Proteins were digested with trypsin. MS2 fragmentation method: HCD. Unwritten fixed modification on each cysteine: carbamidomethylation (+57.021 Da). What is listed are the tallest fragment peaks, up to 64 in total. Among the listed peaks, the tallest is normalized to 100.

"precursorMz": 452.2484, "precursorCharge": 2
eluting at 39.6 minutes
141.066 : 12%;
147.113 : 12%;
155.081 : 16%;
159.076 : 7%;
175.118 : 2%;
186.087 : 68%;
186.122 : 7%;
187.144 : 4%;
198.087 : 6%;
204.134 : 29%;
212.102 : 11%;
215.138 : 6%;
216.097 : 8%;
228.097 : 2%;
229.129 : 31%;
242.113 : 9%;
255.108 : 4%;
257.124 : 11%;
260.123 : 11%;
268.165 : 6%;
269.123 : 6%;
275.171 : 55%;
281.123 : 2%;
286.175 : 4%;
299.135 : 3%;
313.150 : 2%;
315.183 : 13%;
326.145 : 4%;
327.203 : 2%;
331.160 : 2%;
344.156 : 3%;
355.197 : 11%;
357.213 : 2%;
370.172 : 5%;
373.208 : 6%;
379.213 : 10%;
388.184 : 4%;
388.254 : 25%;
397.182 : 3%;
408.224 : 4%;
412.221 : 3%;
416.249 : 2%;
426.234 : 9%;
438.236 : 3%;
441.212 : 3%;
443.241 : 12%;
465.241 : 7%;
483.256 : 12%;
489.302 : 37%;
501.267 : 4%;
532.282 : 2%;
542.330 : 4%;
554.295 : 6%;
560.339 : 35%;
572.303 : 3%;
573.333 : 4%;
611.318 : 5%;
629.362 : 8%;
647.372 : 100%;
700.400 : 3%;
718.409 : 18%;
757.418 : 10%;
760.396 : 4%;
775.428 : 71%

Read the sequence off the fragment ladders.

The neutral mass of the precursor (m/z 452.2484, 2+) is 902.482 Da.

y ladder, starting at 19.018 for water plus a proton, read from the C-terminus:
y1 147.113: +128.095 = K
y2 204.134: +57.021 = G
y3 275.171: +71.037 = A
y4 388.254: +113.083 = L/I
y5 489.302: +101.048 = T
y6 560.339: +71.037 = A
y7 647.372: +87.033 = S
y8 718.409: +71.037 = A
y9 775.428: +57.019 = G
MH+ exceeds the last y ion by 128.06, corresponding to a gap, perhaps Q, or A + G

b-ion ladder, read starting at the N-terminus, from a single proton (1.007):
b? 186.087: +185.080 = a gap, perhaps A + N, or G + Q
b? 257.124: +71.037 = A
b? 344.156: +87.032 = S

What the steps support is [gap 128.06]GASATLAGK; they leave the rest open. Leu and Ile weigh the same, so both are written L.

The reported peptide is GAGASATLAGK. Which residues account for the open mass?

- GA: calculated 128.059, observed 128.06
Its calculated mass is 902.482 Da, and the precursor gives 902.482.

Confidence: 0.99
Explained peaks:
  647.37 y7
  775.43 y9
  186.09 b3
  275.17 y3
  489.30 y5
  560.34 y6
  229.13 a4
  204.13 y2
  388.25 y4
  718.41 y8
  315.18 y7-H2O 2+
  141.07 AS-H2O internal
  443.24 prec-H2O 2+
  147.11 y1
  257.12 b4
  260.12 SAT internal
  757.42 y9-H2O
  379.21 y9-H2O 2+
  242.11 SAT-H2O internal
  629.36 y7-H2O
  216.10 GAS internal
  159.08 AS internal
  186.12 y2-H2O
  268.17 ATL-H2O internal
  198.09 GAS-H2O internal
  373.21 SATL internal
  215.14 TL internal
  611.32 b8-H2O
  286.18 ATL internal
  187.14 TL-CO internal
  326.15 b5-H2O
  542.33 y6-H2O
  397.18 b6-H2O
  344.16 b5
  700.40 y8-H2O
  331.16 ASAT internal
  357.21 ATLA internal